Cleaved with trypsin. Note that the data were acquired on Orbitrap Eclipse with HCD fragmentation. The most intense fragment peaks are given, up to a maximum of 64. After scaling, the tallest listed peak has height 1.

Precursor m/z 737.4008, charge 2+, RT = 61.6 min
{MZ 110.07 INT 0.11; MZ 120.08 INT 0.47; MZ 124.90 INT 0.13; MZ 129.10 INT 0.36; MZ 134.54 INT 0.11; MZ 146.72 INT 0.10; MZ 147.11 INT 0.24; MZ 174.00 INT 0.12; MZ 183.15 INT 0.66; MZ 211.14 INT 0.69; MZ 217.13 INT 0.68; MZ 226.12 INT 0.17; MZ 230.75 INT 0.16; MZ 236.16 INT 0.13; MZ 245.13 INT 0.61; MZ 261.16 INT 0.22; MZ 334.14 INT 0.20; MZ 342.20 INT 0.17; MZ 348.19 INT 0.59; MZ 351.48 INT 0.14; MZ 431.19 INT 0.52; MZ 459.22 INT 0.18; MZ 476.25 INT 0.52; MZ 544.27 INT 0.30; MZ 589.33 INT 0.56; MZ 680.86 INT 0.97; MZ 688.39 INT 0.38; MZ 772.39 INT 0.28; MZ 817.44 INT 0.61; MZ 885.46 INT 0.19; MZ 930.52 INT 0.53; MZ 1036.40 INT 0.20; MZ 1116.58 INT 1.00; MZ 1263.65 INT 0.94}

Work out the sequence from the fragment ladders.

Taking the precursor at m/z 737.4008 with its charge of 2+, we get a neutral mass of 1472.787 Da.

We read the y series from the C-terminus, starting from water plus a proton (19.018):
y1 147.11: +128.09 = K
y2 261.16: +114.05 = N
y3 348.19: +87.03 = S
y4 476.25: +128.06 = Q
y5 589.33: +113.08 = L/I
y6 688.39: +99.06 = V
y7 817.44: +129.05 = E
y8 930.52: +113.08 = L/I
y ion 1116.58: +186.06 = a gap that could be W, or A + D, or E + G
y ion 1263.65: +147.07 = F
The gap from the last y ion to the whole peptide (MH+) is 210.14, which corresponds to a gap that could be L/I + P

b ladder as read from the N-terminus, with a proton (1.007) as the base:
b2 211.14: +210.13 = a gap that could be L/I + P
b ion 544.27: +333.13 = a gap that could be F + W, or M(+15.99) + W

What the steps support is <gap 210.13>F<gap 186.06>LEVLQSNK; they leave the rest open. I and L are not distinguished.

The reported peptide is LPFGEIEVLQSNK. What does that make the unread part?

Gap 210.13 -> LP (210.137)
Gap 186.06 -> GE (186.064)
Total: 1472.787 Da calculated, 1472.787 Da from the precursor.

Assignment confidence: 99%
Annotated peaks: 120.08 is Imm-F; 129.10 is y1-H2O; 147.11 is y1; 183.15 is a2; 211.14 is b2; 217.13 is int. PF-CO; 245.13 is int. PF; 261.16 is y2; 334.14 is int. FGE; 348.19 is y3; 431.19 is int. PFGE; 459.22 is y4-NH3; 476.25 is y4; 544.27 is b5; 589.33 is y5; 680.86 is y12++; 688.39 is y6; 817.44 is y7; 930.52 is y8; 1116.58 is y10; 1263.65 is y11